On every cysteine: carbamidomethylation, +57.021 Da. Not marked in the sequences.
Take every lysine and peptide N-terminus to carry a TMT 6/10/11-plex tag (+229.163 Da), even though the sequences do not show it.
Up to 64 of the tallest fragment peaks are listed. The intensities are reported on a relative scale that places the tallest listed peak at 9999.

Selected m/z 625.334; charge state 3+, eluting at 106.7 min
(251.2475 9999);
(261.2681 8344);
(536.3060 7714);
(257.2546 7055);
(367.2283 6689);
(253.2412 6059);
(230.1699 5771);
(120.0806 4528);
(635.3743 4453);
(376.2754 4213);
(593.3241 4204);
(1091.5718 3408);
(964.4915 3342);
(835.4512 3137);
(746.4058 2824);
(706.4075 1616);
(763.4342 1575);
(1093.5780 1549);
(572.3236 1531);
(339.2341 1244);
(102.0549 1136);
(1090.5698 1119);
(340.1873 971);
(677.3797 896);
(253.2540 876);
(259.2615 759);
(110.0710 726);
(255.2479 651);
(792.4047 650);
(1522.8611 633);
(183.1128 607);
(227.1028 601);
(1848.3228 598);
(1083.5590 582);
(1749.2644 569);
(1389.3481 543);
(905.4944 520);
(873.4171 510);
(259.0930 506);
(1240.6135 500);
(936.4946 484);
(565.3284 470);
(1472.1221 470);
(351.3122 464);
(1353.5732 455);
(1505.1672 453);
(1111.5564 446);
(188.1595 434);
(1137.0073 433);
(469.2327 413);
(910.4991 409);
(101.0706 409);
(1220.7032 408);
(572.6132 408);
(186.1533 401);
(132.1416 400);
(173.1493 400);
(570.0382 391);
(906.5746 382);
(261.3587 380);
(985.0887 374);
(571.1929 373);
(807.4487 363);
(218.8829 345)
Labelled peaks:
m/z 376.2754: y1 +K
m/z 536.3060: y2 +C
m/z 635.3743: y3 +V
m/z 763.4342: y4 +Q
m/z 910.4991: y5 +F
m/z 367.2283: b1 +H
m/z 593.3241: b3 +PE
m/z 706.4075: b4 +L
m/z 835.4512: b5 +E
m/z 964.4915: b6 +E
m/z 1111.5564: b7 +F
m/z 746.4058: y4-NH3
m/z 339.2341: a1
m/z 565.3284: a3
m/z 936.4946: a6
m/z 1083.5590: a7
m/z 227.1028: PE internal
m/z 259.0930: EE internal
m/z 340.1873: PEL internal
m/z 469.2327: PELE internal
m/z 101.0706: immonium Q
m/z 102.0549: immonium E
m/z 110.0710: immonium H
m/z 120.0806: immonium F
m/z 230.1699: cleaved tag
Best candidate: HPELEEFQVCK
Match confidence: 99%
Not ruled out: -
Mods: only the fixed ones | Theoretical neutral mass: 1872.9810 Da | Explained intensity: 52% | Protein match: NADP-dependent oxidoreductase domain-containing protein (MGAL_10B063621, A0A8B6GN13) | Residues: 207-217 | Organism: Mytilus galloprovincialis | Precursor neutral mass: 1872.980 Da | Order taken from the database: P2-E3

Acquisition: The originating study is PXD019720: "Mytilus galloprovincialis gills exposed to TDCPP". Sample from Mytilus galloprovincialis. Recorded for this sample: run type: fraction series; material: gills; mixed conditions: control, solvent control (acetone) and TDCPP 10 µg/L at 7 and 28 days; extract: high pH reversed-phase peptide fraction; fraction: fraction 4. The proteins underwent trypsin digestion. MS/MS acquired on LTQ Orbitrap Elite.